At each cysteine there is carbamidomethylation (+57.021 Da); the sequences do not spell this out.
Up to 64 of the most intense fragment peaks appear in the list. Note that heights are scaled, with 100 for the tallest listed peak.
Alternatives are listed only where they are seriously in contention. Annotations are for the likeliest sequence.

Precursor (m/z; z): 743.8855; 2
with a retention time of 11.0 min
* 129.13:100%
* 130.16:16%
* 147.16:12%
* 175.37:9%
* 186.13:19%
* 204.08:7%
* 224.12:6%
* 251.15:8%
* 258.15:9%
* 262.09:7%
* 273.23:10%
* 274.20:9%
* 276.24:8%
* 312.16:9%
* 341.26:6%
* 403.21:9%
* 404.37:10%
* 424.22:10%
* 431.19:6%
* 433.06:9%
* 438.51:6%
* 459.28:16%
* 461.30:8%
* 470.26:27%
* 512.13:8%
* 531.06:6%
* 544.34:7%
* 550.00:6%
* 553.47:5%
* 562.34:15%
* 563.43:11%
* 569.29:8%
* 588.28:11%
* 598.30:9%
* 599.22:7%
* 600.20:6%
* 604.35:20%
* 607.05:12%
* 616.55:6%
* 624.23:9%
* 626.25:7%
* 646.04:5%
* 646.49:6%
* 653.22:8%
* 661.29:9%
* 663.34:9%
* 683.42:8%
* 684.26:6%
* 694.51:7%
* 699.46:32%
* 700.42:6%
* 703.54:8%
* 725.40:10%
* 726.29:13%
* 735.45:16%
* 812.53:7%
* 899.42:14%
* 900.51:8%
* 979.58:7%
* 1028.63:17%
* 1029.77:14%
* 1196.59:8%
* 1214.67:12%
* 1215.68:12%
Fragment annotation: y1 +K at 147.16, y2 +E at 276.24, y3 +K at 404.37, y4 +G at 461.30, y5 +T at 562.34, y6 +H at 699.46, y7 +L at 812.53, y8 +S at 899.42, y9 +E at 1028.63, y10 +W at 1214.67, b3 +SGK at 273.23, b4 +W at 459.28, b5 +E at 588.28, y1-H2O at 129.13, y2-H2O at 258.15, y5-H2O at 544.34, y6-H2O 2+ at 341.26, a4 at 431.19, y8 iso1 at 900.51
Call: SGKWESLHTGKEK (99%)
Formula: C65H103N19O21
Bonds covered: 10 of 12
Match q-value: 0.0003
Protein: Thyroid hormone receptor-associated protein 3 (Thrap3, Q569Z6)
Protein positions: 466-478
Neutral mass: 1485.756 Da
Residues whose order the peaks leave open: S1-K3

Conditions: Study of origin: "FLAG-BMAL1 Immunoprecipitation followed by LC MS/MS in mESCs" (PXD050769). Species of origin: Mus musculus. Conditions of this sample: strain: embryonic stem cells; material: nuclear extract; genotype: FLAG-BMAL1 expressing; treatment: anti-FLAG immunoprecipitation; extract: anti-FLAG pull-down, on-bead tryptic digest. Protease: trypsin. Setup: LTQ Orbitrap, HCD. Fragment m/z values are accurate only to about 0.5.